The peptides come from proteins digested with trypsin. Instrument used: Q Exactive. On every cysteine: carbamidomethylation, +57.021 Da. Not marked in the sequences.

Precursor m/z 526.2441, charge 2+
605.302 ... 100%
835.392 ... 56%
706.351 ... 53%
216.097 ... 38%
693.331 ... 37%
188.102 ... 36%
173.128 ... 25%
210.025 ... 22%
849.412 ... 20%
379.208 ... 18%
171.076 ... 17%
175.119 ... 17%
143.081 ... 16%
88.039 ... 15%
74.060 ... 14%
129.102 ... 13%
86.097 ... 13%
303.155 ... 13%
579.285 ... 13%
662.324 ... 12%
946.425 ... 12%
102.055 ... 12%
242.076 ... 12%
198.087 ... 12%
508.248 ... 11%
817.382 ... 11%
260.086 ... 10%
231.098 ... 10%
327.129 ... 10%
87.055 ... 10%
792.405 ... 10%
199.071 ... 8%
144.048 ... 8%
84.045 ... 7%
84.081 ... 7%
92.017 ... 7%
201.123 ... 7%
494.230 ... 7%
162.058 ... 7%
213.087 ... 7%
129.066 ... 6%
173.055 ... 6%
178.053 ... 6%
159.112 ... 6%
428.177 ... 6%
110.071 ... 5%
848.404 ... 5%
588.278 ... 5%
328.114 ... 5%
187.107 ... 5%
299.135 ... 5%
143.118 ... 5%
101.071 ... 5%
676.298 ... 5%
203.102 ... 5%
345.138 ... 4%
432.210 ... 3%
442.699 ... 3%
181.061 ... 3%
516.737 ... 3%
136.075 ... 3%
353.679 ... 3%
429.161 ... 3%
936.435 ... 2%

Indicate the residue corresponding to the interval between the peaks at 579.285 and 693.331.
Difference 114.046, in line with asparagine (N) (residue mass 114.043).

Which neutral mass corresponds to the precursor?
The value is 1050.474 Da, the product of (m/z − 1.00728) and 2.

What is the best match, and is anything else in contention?
DGSVNFEQR
Assignment confidence: high, 95%
Next best: none in contention

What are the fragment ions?
y1: 175.12
y4: 579.29
y5: 693.33
y6: 792.41
y8: 936.44
b2: 173.06
b3: 260.09
y5-NH3: 676.30
b3-H2O: 242.08
a1: 88.04
Imm-E-H2O: 84.05
Imm-N: 87.06
Imm-Q: 101.07
Imm-E: 102.06
Probably co-isolated: NTETPEGFR, charge 2, m/z 525.75; its peaks: b2 216.10, b3 345.14, y3 379.21, y4 508.25, y5 605.30, y6 706.35, y7 835.39